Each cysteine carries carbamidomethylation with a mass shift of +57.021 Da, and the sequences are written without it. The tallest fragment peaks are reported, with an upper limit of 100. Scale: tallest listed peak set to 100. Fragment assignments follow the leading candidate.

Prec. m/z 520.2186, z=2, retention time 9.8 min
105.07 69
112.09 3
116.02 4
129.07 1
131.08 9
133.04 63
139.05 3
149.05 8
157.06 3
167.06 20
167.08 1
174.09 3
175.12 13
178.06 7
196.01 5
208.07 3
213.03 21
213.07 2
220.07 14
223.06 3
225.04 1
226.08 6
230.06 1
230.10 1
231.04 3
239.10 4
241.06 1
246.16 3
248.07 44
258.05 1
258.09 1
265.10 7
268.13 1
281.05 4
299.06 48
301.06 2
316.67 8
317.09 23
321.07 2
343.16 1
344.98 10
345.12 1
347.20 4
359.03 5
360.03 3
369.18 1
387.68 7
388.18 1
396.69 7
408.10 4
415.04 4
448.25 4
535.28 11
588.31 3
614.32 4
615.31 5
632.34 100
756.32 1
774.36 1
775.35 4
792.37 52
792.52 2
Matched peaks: y1 175.12, y2 246.16, y3 347.20, y4 448.25, y5 535.28, y6 632.34, y6++ 316.67, y7 792.37, y7++ 396.69, b2 248.07, b3 408.10, y6-H2O 614.32, y6-NH3 615.31, y7-H2O 774.36, y7-NH3 775.35, y7-H2O++ 387.68, b2-H2O 230.06, a2 220.07, CP-CO internal 230.10, CP internal 258.09, CC internal 321.07, CPS internal 345.12, immonium R-NH3 112.09, immonium C(cam) 133.04
Top candidate: SCCPSTTAR
Estimated probability: 0.99
Modified residues: only the fixed ones | Calculated mass: 1038.4223 Da | Explained intensity: 55% | Cleavages seen: 7 of 8 | Observed mass: 1038.423 Da

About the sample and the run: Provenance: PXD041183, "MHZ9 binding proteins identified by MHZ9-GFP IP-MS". Species: Oryza sativa. Conditions of this sample: material: etiolated seedlings; treatment: ethylene; dose: 10 μL/L; time: 8 h ethylene, 2-day-old seedlings; extract: GFP-Trap immunoprecipitation. Digestion protease: trypsin. Mass spectrometer: Q Exactive.